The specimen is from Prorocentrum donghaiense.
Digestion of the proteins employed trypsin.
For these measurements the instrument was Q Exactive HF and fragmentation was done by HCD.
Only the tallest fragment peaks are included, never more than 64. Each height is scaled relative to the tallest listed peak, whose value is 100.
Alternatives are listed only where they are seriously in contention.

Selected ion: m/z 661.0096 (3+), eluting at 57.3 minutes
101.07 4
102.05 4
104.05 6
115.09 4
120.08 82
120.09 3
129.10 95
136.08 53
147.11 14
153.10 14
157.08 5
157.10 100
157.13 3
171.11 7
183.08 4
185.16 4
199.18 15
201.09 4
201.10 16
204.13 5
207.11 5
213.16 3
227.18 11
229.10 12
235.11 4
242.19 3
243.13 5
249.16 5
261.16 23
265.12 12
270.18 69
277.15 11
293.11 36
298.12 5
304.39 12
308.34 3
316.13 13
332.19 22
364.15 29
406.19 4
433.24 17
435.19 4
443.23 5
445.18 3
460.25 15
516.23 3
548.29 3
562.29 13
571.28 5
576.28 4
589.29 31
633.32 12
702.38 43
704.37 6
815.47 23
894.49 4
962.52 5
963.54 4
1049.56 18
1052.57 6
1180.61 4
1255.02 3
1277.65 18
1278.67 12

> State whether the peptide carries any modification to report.
Yes, it carries carbamylation on the N-terminus.

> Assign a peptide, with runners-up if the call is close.
[+43.0058]-LLYEAAPMSFLLEQAGGK (90%)

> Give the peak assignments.
immonium Q = 101.07 | immonium E = 102.05 | immonium M = 104.05 | immonium F = 120.08 | a1 = 129.10 | immonium Y = 136.08 | y1 = 147.11 | b1 = 157.10 | int. EA-H2O = 183.08 | int. LL-CO = 199.18 | int. EA = 201.09 | int. PM-CO = 201.10 | y2 = 204.13 | int. SF-CO = 207.11 | int. LL = 227.18 | int. PM = 229.10 | int. SF = 235.11 | a2 = 242.19 | int. LE = 243.13 | int. LY-CO = 249.16 | y3 = 261.16 | int. YE-CO = 265.12 | b2 = 270.18 | int. LY = 277.15 | int. YE = 293.11 | int. PMS-H2O = 298.12 | int. PMS = 316.13 | y4 = 332.19 | int. YEA = 364.15 | int. LYE = 406.19 | b3 = 433.24 | int. YEAA = 435.19 | y5-NH3 = 443.23 | y5 = 460.25 | b4 = 562.29 | y6-H2O = 571.28 | y6 = 589.29 | b5 = 633.32 | y7 = 702.38 | b6 = 704.37 | y8 = 815.47 | y9 = 962.52 | y10 = 1049.56 | y11 = 1180.61 | y12 = 1277.65

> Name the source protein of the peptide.
D-fructose-1,6-bisphosphate 1-phosphohydrolase (PCOR1329_LOCUS15408, A0ABN9QVU0, Prorocentrum cordatum), residues 56 to 73.

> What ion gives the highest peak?
The ion observed at m/z 157.10 is b1. It represents the first residue (L), charge 1+.

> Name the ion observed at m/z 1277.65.
Identity of m/z 1277.65: y12 - the last 12 residues (PMSFLLEQAGGK), charge 1+.